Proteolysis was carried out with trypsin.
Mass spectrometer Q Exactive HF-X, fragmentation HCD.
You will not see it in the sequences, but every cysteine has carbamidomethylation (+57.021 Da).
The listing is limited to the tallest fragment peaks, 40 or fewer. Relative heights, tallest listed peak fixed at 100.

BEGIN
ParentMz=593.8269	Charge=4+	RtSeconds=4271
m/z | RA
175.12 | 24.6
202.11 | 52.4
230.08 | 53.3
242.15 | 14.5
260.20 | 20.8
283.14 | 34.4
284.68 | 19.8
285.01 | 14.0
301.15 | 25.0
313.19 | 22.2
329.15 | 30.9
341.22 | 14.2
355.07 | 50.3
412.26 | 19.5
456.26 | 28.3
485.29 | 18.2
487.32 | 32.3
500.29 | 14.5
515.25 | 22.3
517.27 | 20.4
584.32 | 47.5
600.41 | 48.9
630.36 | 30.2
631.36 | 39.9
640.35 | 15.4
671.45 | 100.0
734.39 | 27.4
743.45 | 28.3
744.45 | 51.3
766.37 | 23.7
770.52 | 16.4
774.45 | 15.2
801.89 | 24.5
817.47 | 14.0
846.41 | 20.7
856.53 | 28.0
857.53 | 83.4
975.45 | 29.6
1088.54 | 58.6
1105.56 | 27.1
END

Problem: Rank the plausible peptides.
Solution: RLGEQFDELKEEGAVAIQVIK
Estimated probability: 0.99

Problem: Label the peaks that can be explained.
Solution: 242.15: AVA internal, 260.20: y2, 313.19: AIQ internal, 341.22: IQV internal, 412.26: VAIQ internal, 456.26: b4, 487.32: y4, 584.32: b5, 600.41: y5, 671.45: y6, 766.37: b13^2+, 770.52: y7, 801.89: b14^2+, 846.41: b7, 975.45: b8, 1088.54: b9